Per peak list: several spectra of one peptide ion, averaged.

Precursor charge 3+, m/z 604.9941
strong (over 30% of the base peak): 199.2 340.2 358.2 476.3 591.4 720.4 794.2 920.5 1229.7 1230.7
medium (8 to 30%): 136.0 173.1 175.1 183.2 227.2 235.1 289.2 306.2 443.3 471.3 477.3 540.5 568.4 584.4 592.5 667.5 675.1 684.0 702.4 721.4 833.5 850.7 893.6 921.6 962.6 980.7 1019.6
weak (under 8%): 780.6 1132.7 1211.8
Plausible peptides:
  LLGYHPIVSLEDGIMR - 0.99
Share of listed intensity explained: 80% | Bonds covered: 13 of 15 | Residues whose order the peaks leave open: G3-Y4, G13-I14
Fragment matches: 175.1 y1, 199.2 a2, 227.2 b2, 289.2 y2-17, 306.2 y2, 476.3 y4, 477.3 y4 13C, 584.4 b5, 591.4 y5, 592.5 y5 13C, 675.1 y12-18^2, 684.0 y12^2, 702.4 y6-18, 720.4 y6, 721.4 y6 13C, 794.2 y14^2, 833.5 y7, 850.7 y15^2, 893.6 b8, 920.5 y8, 921.6 y8 13C, 962.6 b9-18, 980.7 b9, 1019.6 y9, 1132.7 y10, 1211.8 y11-18, 1229.7 y11, 1230.7 y11 13C

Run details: Source organism: Zea mays. Fragmentation used: HCD. Low-resolution MS/MS; allow 0.5 m/z on fragment masses.